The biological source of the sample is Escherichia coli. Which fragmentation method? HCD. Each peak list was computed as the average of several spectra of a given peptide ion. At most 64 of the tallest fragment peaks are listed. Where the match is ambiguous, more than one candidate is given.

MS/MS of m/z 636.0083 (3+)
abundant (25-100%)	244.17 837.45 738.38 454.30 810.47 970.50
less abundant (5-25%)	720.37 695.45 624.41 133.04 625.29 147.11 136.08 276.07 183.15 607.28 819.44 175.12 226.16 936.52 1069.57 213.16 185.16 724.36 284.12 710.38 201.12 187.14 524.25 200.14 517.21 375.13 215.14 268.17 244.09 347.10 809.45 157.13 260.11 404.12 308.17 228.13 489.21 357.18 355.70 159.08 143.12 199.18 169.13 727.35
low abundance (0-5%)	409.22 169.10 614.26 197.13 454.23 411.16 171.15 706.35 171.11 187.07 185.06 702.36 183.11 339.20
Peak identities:
133.04,immonium C(cam)
143.12,a2
147.11,y1
159.08,int(DA-CO)
171.11,b2
185.16,int(LV-CO)
187.07,int(DA)
187.14,int(TL-CO)
197.13,int(TL-H2O)
213.16,int(LV)
215.14,int(TL)
226.16,y2-H2O
244.09,int(DAG)
244.17,y2
260.11,int(VC(cam))
268.17,int(GLP)
276.07,int(C(cam)D)
308.17,b3
339.20,int(AGLP)
347.10,int(C(cam)DA)
357.18,int(DAGL)
375.13,int(VC(cam)D)
404.12,int(C(cam)DAG)
409.22,b4
411.16,int(GHTD)
454.30,y4
524.25,b5
607.28,b6-H2O
624.41,y6
625.29,b6
695.45,y7
710.38,a7
720.37,b7-H2O
738.38,b7
809.45,a8
810.47,y8
819.44,b8-H2O
837.45,b8
936.52,b9
970.50,y9
1069.57,y10
Peptide candidates:
#1 LGHTDTLVVC(cam)DAGLPIPK, probability 0.99
Elemental formula: C84H140N22O26S
Calculated mass: 1905.0030 Da
Share of listed intensity explained: 80%
Bonds covered: 14 of 17
Order not fixed by the main ion series: L1-G2, G13-L14, P15-I16